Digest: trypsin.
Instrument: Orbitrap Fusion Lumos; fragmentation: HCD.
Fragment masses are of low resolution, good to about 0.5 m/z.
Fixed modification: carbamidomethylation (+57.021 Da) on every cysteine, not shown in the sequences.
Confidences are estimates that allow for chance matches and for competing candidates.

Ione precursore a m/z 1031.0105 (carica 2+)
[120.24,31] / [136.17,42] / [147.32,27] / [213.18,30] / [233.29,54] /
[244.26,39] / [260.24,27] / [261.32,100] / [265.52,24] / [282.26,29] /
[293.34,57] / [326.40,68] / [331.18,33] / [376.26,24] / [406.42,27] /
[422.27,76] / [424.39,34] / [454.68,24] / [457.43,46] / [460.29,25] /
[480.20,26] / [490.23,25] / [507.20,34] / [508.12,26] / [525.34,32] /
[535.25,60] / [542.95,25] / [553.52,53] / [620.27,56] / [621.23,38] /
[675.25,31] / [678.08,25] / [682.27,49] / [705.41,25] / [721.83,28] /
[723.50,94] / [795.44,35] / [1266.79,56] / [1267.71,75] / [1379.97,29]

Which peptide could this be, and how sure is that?
FLYEELGLDSTDAFEALK (confidence 0.99)

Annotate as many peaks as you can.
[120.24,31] n/a / [136.17,42] imm. Y / [147.32,27] y1 / [213.18,30] n/a / [233.29,54] a2 /
[244.26,39] n/a / [260.24,27] y2 / [261.32,100] b2 / [265.52,24] n/a / [282.26,29] n/a /
[293.34,57] n/a / [326.40,68] n/a / [331.18,33] y3 / [376.26,24] n/a / [406.42,27] b3-H2O /
[422.27,76] n/a / [424.39,34] b3 / [454.68,24] n/a / [457.43,46] n/a / [460.29,25] y4 /
[480.20,26] n/a / [490.23,25] n/a / [507.20,34] n/a / [508.12,26] n/a / [525.34,32] n/a /
[535.25,60] b4-H2O / [542.95,25] n/a / [553.52,53] b4 / [620.27,56] n/a / [621.23,38] n/a /
[675.25,31] n/a / [678.08,25] n/a / [682.27,49] b5 / [705.41,25] n/a / [721.83,28] n/a /
[723.50,94] n/a / [795.44,35] b6 / [1266.79,56] y12 / [1267.71,75] n/a / [1379.97,29] y13

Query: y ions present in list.
y1, y2, y3, y4, y12 and y13.

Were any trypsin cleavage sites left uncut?
Missed sites: 0.

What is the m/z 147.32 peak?
The ion y1 gives the peak at m/z 147.32; it corresponds to the last residue (K), charge 1+.